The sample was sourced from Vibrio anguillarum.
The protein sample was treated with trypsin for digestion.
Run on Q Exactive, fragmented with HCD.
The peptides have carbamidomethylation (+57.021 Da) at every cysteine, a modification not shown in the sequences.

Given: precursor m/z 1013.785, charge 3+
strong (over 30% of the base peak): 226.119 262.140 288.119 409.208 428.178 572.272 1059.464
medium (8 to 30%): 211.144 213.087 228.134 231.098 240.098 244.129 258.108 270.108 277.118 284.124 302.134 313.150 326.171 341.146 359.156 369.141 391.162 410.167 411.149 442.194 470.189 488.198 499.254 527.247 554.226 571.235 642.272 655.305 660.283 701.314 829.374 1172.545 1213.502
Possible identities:
  AETGETAFENYPQSDVQITEQEYFDK (confidence 90%)
Mods: none; Molecular formula: C133H191N31O51; Theoretical neutral mass: 3038.3305 Da; Matched intensity: 90%; Cleavages seen: 12 of 25; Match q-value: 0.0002; Order taken from the database: A1-T3, T6-A7, F8-Y11, P12-Q17, T19-E20, D25-K26
Ion assignments: internal-ET-H2O = 213.087; internal-PQ = 226.119; internal-VQ = 228.134; internal-ET = 231.098; internal-EQ-H2O = 240.098; y2-H2O = 244.129; internal-EQ = 258.108; y2 = 262.140; internal-ETG-H2O = 270.108; internal-FE = 277.118; b3-H2O = 284.124; internal-ETG = 288.119; b3 = 302.134; internal-PQS = 313.150; b4-H2O = 341.146; b4 = 359.156; internal-FEN = 391.162; y3 = 409.208; internal-PQSD = 428.178; b5-H2O = 470.189; b5 = 488.198; internal-PQSDV = 527.247; internal-FENY = 554.226; b6-H2O = 571.235; y4 = 572.272; b7-H2O = 642.272; internal-PQSDVQ = 655.305; b7 = 660.283; y5 = 701.314; y6 = 829.374; y8 = 1059.464; y9 = 1172.545; b11 = 1213.502